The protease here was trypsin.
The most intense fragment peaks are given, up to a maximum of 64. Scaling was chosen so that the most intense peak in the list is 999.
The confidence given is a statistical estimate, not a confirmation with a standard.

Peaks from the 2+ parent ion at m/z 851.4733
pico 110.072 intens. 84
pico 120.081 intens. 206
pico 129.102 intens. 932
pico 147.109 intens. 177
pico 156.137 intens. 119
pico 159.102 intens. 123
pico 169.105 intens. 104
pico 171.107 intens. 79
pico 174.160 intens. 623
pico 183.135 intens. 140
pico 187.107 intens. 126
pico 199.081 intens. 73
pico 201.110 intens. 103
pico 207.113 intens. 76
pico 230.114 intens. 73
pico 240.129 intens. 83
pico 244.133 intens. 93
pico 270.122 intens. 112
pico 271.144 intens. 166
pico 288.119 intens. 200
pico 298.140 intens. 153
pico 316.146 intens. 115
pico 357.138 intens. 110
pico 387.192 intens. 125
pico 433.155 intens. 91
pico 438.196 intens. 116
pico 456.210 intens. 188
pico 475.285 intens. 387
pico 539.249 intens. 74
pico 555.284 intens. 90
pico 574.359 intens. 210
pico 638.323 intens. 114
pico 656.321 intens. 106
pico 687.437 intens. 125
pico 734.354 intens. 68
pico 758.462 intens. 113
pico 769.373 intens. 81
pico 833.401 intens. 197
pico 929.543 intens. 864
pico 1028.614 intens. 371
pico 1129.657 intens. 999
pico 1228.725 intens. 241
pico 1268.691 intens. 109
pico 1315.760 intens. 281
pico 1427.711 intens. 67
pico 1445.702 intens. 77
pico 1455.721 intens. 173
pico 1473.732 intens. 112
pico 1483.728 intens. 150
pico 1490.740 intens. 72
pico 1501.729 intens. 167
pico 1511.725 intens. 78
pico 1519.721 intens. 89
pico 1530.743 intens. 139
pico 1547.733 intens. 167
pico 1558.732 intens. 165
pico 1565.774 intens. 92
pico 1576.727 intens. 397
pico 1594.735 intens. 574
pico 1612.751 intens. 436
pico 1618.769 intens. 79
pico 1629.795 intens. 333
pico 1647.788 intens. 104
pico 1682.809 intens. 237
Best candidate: VSEASVTVGNAIVSQIK
Probability correct: 99%
Modified residues: none
Formula: C73H128N20O26
Theoretical neutral mass: 1700.9309 Da
Mass error: +0.7 ppm
Explained intensity: 44%
Order not shown by the fragments: V1-S2, G9-N10, S14-K17
Assigned peaks:
* 1129.657 = y11
* 129.102 = y1-H2O
* 929.543 = y9
* 475.285 = y4
* 1028.614 = y10
* 1315.760 = y13
* 1228.725 = y12
* 574.359 = y5
* 288.119 = int(SEA)
* 456.210 = b5-H2O
* 298.140 = b3-H2O
* 187.107 = b2
* 687.437 = y6
* 387.192 = b4
* 316.146 = b3
* 758.462 = y7
* 656.321 = b7-H2O
* 555.284 = b6-H2O